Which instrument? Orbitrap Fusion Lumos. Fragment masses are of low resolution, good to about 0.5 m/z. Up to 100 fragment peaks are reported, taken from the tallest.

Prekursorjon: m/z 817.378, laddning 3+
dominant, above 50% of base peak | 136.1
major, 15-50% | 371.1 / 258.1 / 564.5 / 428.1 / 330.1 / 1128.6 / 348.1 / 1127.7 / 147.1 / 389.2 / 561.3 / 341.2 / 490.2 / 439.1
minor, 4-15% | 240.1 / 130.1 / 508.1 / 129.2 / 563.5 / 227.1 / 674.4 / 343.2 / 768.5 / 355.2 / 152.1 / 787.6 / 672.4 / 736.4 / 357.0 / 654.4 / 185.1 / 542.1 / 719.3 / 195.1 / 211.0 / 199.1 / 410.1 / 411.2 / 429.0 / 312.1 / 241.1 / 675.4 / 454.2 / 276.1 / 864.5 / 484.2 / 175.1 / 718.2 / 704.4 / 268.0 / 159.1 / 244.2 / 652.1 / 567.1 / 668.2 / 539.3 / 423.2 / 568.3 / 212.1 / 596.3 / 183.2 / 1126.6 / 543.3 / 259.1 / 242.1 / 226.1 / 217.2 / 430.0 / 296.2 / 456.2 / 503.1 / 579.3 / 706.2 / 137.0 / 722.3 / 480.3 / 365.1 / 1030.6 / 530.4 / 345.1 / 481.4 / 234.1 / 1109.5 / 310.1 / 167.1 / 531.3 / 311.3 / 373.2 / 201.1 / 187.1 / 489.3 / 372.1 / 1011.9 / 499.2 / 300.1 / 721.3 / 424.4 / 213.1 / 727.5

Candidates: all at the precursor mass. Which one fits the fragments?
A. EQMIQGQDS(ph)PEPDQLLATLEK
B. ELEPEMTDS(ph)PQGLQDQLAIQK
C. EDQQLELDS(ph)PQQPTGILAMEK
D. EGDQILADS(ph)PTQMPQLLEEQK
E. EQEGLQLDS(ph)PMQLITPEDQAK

The answer is EQMIQGQDS(ph)PEPDQLLATLEK, option A. b and y ions matched: 12 for A, 2 for B, 7 for C, 7 for D and 3 for E.

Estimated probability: 0.99
Explained peaks: 147.1 is y1 | 276.1 is y2 | 490.2 is y4 | 561.3 is y5 | 674.4 is y6 | 787.6 is y7 | 1030.6 is y9 | 1127.7 is y10 | 564.5 is y10(2+) | 258.1 is b2 | 768.5 is b13(2+) | 240.1 is b2-H2O | 484.2 is b4-H2O | 719.3 is b13-H3PO4(2+) | 195.1 is y3(2+) or b3(2+) | 371.1 is b3-H2O or y3-H2O | 389.2 is b3 or y3